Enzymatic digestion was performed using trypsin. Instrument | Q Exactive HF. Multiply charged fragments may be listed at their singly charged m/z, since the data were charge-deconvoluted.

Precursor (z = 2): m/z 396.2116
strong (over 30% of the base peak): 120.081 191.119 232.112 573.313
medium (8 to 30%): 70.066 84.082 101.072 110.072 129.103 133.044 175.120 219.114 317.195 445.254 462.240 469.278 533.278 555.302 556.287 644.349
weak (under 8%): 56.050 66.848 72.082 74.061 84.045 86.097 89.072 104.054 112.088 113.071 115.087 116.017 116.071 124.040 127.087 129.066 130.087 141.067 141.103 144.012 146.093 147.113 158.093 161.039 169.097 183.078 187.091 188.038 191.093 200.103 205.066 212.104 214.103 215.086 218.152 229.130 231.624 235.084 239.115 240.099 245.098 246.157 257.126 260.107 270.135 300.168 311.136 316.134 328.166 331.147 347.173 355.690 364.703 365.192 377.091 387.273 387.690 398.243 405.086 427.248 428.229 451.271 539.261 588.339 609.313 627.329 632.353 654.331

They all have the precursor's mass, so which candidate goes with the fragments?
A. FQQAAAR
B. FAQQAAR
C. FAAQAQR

Answer B: FAQQAAR. b and y ions matched: 4 for A, 8 for B and 4 for C.

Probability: 0.99
Peak identities: 175.120: y1 +R, 246.157: y2 +A, 317.195: y3 +A, 445.254: y4 +Q, 573.313: y5 +Q, 644.349: y6 +A, 219.114: b2 +FA, 347.173: b3 +Q, 158.093: y1-NH3, 229.130: y2-NH3, 300.168: y3-NH3, 428.229: y4-NH3, 556.287: y5-NH3, 627.329: y6-NH3, 191.119: a2, 200.103: int AQ, 257.126: int QQ, 84.045: Imm-Q-NH3, 101.072: Imm-Q, 112.088: Imm-R-NH3, 120.081: Imm-F